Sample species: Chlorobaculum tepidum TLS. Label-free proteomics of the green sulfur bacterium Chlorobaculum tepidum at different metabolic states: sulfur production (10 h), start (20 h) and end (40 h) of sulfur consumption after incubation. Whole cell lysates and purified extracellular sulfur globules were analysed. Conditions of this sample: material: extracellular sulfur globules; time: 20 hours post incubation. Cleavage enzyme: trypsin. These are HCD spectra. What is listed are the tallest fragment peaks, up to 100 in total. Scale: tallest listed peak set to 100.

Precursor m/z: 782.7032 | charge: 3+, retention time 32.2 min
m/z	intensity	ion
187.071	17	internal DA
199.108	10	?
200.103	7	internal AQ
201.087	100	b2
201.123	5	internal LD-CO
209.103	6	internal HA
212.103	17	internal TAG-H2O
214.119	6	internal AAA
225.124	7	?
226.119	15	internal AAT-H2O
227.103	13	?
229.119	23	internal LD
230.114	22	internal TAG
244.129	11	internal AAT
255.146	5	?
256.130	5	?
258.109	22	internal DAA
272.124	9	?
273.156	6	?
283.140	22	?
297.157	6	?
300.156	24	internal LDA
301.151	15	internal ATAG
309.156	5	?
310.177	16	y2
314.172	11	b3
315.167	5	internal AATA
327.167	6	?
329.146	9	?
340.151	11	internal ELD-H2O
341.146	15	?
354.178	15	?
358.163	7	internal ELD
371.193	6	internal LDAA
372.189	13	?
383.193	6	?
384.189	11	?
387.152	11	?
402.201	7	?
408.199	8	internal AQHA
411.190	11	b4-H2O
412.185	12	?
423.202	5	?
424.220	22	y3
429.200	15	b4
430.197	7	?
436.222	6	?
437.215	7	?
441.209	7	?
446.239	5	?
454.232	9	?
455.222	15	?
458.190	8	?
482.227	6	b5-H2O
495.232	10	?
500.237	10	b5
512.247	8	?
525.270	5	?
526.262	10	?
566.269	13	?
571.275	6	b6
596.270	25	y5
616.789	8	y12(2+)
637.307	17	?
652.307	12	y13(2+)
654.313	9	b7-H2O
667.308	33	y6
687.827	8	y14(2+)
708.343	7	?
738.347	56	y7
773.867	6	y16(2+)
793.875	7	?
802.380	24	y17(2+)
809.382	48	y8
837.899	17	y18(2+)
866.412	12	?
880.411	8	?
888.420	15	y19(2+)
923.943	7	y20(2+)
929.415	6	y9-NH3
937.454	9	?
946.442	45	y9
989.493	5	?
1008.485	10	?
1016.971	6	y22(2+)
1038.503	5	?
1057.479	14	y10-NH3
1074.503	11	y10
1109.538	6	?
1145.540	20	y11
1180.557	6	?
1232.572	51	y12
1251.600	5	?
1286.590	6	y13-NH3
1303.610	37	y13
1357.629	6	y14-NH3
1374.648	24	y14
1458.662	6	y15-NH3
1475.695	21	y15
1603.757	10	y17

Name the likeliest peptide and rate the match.
AELDAATAGATAASAQHAAAGDNYK (prob. 99%)

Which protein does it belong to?
Multidrug resistance protein A (emrA, Q8KG63), residues 154 to 178.